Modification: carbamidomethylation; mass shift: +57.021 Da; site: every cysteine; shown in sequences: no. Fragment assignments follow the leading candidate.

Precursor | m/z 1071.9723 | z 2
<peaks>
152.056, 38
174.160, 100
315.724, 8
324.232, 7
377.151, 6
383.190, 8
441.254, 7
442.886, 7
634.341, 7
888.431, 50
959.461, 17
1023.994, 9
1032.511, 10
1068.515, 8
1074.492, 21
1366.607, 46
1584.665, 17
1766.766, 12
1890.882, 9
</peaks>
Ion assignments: y8 (888.431), y9 (959.461), y10 (1074.492), y12 (1366.607), y14 (1584.665), b4-H2O (383.190)
Top candidate: AIDTASSMYEDAPTDEDALK
Confidence: 0.90
Alternatives: none in contention
PTMs: none; Elemental formula: C89H139N21O38S; Calculated mass: 2141.9311 Da; Explained intensity: 41%; Neutral mass: 2141.930 Da; Stretches of unproven order: A1-S6, S7-M8, Y9-E10, P13-K20

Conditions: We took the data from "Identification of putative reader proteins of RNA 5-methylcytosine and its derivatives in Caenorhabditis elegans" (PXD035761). Sampled organism(s): Caenorhabditis elegans. Sample conditions: material: whole worm lysate, RNA bait pulldown; time: gravid adult; medium: NGM plates with E. coli HB101. Proteins were cut into peptides with trypsin. Data were collected on Q Exactive. Note that fragments of known charge are reported as if singly charged.